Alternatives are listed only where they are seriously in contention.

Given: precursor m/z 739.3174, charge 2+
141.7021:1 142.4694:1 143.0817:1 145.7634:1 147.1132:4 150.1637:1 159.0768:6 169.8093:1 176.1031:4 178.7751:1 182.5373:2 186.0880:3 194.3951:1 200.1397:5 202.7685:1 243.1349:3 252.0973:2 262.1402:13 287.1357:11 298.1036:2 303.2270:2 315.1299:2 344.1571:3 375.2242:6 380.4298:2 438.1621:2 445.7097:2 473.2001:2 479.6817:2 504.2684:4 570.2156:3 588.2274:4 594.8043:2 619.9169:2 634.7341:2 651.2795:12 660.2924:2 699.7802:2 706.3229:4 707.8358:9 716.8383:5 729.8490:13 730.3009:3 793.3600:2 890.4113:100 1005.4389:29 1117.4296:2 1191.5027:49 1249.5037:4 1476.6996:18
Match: TGQGEDPSSDELDK (confident)
Modifications: none
Formula: C58H92N16O29
Mass error: -0.9 ppm
Explained intensity: 73%
Bonds covered: 11 of 13
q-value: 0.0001
Order taken from the database: T1-G2, S9-D10
Fragment ions: y_1 = 147.1132; b_2 = 159.0768; internal GQ = 186.0880; internal EL = 243.1349; y_2 = 262.1402; b_3 = 287.1357; internal QGE = 315.1299; b_4 = 344.1571; y_3 = 375.2242; y_8^2 = 445.7097; b_5 = 473.2001; y_4 = 504.2684; b_6-H2O = 570.2156; b_6 = 588.2274; y_12-H2O^2 = 651.2795; y_6 = 706.3229; y_7 = 793.3600; y_8 = 890.4113; y_9 = 1005.4389; y_11 = 1191.5027

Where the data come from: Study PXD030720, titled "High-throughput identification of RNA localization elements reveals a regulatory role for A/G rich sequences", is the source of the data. The sample originates from Mus musculus. Protein cleavage by trypsin. The measurements were made on Q Exactive HF. Fragments with a clear isotope pattern were recalculated as singly charged ions.